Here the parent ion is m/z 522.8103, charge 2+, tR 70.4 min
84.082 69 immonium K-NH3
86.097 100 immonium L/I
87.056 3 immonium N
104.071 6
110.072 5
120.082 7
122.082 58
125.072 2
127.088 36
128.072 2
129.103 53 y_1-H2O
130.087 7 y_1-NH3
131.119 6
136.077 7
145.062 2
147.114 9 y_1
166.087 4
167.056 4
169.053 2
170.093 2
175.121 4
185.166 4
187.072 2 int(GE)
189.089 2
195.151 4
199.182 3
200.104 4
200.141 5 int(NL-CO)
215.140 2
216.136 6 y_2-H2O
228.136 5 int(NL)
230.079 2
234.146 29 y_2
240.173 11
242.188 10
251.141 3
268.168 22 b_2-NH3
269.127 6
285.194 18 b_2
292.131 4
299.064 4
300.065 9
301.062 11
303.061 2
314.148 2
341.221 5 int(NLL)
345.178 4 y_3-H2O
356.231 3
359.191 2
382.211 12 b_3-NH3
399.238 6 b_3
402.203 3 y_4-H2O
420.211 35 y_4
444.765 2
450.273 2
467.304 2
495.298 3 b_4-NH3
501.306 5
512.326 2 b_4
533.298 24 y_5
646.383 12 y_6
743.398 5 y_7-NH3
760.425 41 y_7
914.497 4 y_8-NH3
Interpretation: LK(+43.01)NLLGESK - 80%; alternatively (+43.01)-LKNLLGESK - 10%
Measured neutral mass: 1043.606 Da

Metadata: Species in the dataset: Ixodes scapularis and Oryctolagus cuniculus. Experimental condition: extract: urea protein extract, trypsin digest. Protease for the digest: trypsin. MS instrument: Q Exactive HF.